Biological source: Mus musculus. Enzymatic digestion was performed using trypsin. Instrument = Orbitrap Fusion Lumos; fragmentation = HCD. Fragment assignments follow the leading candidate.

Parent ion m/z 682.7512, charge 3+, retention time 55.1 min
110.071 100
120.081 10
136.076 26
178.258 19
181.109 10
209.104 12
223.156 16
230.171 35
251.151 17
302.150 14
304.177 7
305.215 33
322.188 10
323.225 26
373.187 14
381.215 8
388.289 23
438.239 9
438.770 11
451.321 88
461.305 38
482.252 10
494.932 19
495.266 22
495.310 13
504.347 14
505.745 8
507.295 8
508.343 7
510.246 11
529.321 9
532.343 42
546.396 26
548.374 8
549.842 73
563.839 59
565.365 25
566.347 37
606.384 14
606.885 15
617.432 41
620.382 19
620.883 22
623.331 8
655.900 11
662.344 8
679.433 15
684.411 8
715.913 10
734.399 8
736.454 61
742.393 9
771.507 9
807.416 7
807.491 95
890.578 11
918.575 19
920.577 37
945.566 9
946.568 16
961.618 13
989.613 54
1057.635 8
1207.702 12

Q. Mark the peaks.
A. y1 +K(tmtpro) (451.321), y2 +D (566.347), y3 +L (679.433), y4 +G (736.454), y5 +A (807.491), y6 +L (920.577), y7 +H (1057.635), y7 2+ (529.321), b2 +IK(tmtpro) (546.396), b3 +A (617.432), b5 +PG (771.507), b6 +F (918.575), b7 +A (989.613), b7 2+ (495.310), b8 2+ +H (563.839), b9 2+ +L (620.382), b10 2+ +A (655.900), b11 2+ +G (684.411), a6 (890.578), a7 (961.618), int(AH-CO) (181.109), int(AH) (209.104), int(HL-CO) (223.156), int(HL) (251.151), int(PGF) (302.150), int(AHL) (322.188), int(APGF) (373.187), int(K(tmtpro)A) (504.347), int(PGFAH) (510.246), int(PGFAHL) (623.331), imm(H) (110.071), imm(F) (120.081), cleaved tag (305.215), b9 2+ 13C (620.883)

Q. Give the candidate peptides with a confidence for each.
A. IK(tmtpro)APGFAHLAGLDK(tmtpro), 99%

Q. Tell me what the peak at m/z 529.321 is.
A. m/z 529.321 corresponds to y7 2+, i.e. the last 7 residues (HLAGLDK), charge 2+.